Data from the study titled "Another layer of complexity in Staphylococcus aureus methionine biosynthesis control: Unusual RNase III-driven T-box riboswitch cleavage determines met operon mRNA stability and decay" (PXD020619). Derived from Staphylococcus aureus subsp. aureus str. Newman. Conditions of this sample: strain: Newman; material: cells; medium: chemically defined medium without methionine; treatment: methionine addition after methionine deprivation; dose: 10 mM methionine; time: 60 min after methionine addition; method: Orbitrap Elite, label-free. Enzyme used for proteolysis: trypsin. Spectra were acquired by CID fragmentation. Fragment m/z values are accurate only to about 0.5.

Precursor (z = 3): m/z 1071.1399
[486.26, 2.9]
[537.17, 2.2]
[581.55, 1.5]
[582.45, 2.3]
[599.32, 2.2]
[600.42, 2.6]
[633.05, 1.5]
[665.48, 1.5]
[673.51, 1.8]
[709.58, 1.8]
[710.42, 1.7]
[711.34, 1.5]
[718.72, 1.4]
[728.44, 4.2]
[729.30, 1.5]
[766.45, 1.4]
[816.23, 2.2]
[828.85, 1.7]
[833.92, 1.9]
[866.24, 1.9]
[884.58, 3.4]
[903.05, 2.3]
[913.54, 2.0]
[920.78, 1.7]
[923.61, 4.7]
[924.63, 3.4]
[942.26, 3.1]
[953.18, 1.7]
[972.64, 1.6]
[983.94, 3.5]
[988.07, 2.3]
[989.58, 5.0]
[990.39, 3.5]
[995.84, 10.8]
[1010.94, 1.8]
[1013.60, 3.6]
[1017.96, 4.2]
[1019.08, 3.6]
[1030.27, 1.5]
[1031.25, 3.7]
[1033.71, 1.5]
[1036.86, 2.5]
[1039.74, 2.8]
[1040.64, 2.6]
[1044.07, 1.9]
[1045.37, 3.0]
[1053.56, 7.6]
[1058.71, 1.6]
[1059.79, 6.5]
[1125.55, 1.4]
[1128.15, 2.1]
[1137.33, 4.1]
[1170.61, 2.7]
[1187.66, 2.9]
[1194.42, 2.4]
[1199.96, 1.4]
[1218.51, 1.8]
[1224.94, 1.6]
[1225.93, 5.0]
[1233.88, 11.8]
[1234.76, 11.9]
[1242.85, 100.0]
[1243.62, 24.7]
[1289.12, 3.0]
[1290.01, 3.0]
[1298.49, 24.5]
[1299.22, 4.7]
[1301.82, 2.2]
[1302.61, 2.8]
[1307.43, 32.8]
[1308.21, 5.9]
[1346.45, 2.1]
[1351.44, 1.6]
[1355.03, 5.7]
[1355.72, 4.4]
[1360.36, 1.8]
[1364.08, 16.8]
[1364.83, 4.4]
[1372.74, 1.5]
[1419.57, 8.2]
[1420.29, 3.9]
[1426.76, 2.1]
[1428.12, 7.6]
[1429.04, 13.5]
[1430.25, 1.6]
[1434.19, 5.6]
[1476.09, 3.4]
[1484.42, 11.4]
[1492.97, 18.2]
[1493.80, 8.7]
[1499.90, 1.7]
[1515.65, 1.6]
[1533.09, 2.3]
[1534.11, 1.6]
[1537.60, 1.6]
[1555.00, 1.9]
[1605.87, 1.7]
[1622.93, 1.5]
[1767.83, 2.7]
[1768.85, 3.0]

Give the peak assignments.
486.26,b4
599.32,b5
728.44,b6
729.30,b6+i
884.58,y15²⁺
995.84,y25³⁺
1053.56,b9
1187.66,y10
1233.88,y21-H2O²⁺ or y21-NH3²⁺
1242.85,y21²⁺
1298.49,y22-H2O²⁺ or y22-NH3²⁺
1302.61,y11
1307.43,y22²⁺
1364.08,y23²⁺
1419.57,y24-NH3²⁺ or y24-H2O²⁺
1428.12,y24²⁺
1492.97,y25²⁺
1533.09,b26²⁺
1767.83,y15
1768.85,y15+i

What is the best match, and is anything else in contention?
NLEELEPNNYLDHVNDDEETNHTEAEK, 99%

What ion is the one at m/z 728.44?
The peak at m/z 728.44 is the ion b6, which here means the first 6 residues (NLEELE), charge 1+.

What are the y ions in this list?
y10, y11, y15, y21, y22, y23, y24 and y25.